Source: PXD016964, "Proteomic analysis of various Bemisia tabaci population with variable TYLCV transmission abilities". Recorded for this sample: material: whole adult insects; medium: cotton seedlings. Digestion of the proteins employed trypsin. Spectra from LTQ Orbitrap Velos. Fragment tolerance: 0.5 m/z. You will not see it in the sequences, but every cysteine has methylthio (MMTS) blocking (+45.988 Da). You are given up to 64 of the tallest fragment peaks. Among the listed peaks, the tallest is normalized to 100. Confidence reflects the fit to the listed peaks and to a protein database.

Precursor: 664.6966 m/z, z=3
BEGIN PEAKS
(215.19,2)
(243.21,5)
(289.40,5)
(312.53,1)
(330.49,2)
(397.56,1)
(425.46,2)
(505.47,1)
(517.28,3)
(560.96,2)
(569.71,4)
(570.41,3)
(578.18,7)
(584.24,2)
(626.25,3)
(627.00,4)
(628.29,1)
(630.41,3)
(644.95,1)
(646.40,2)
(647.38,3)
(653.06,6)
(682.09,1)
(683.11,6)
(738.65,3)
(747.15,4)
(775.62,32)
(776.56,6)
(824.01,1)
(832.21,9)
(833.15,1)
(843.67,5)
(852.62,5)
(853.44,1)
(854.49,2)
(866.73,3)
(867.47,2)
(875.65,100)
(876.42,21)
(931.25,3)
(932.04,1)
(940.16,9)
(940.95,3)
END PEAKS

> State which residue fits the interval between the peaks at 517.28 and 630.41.
The two peaks differ by 113.13; this matches leucine or isoleucine (L/I), residue mass 113.08.

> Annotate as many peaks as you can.
- y2, 289.40
- y4, 517.28
- y5, 630.41
- y11++, 683.11
- y12++, 747.15
- y13++, 775.62
- y14++, 832.21
- y15++, 875.65
- y16++, 940.16
- b2, 243.21
- b15++, 852.62
- a2, 215.19

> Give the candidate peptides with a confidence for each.
IESLGQILEEHLILDNR
Posterior probability: 0.99
Also possible: none

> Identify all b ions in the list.
b2 and b15.